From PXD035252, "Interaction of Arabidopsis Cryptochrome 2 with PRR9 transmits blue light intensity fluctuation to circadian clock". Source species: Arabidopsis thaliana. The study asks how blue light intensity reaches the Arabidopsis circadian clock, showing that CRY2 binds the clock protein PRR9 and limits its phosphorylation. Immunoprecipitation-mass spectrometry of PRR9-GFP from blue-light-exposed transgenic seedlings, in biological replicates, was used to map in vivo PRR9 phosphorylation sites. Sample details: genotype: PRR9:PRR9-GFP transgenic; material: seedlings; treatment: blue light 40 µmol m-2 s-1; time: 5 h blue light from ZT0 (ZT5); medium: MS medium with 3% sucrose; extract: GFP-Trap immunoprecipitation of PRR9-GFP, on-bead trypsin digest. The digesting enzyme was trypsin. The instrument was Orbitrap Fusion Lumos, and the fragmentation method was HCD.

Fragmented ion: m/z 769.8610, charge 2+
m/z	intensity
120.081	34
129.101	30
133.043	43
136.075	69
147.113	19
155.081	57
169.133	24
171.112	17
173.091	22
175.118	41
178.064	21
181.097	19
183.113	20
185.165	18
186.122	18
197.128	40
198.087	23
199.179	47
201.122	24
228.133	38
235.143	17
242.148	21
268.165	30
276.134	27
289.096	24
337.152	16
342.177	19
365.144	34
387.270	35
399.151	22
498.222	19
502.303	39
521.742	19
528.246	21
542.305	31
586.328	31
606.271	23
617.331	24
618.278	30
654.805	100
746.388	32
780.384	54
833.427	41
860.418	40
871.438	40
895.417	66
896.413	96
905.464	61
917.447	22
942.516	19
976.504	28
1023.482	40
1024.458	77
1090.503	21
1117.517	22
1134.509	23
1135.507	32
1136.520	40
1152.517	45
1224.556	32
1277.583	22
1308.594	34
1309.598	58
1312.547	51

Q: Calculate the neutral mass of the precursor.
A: Taking the proton mass 1.00728 off the m/z and then multiplying by 2 gives 1537.707 Da.

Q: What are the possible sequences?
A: LLC[+57.0215]QEDYDDVLR (prob. 99%)

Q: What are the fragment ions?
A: 175.118 is y1; 387.270 is y3; 502.303 is y4; 617.331 is y5; 780.384 is y6; 895.417 is y7; 1024.458 is y8; 1152.517 is y9; 1312.547 is y10; 1134.509 is y9-H2O; 1135.507 is y9-NH3; 199.179 is a2; 133.043 is Imm-C(cam); 136.075 is Imm-Y; 1136.520 is y9-NH3 13C

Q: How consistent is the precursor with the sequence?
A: Theoretical m/z 769.8614; mass error -0.5 ppm.

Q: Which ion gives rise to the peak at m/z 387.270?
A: At m/z 387.270 the ion is y3, which denotes the last 3 residues (VLR), charge 1+.

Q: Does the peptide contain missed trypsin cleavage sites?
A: There are none.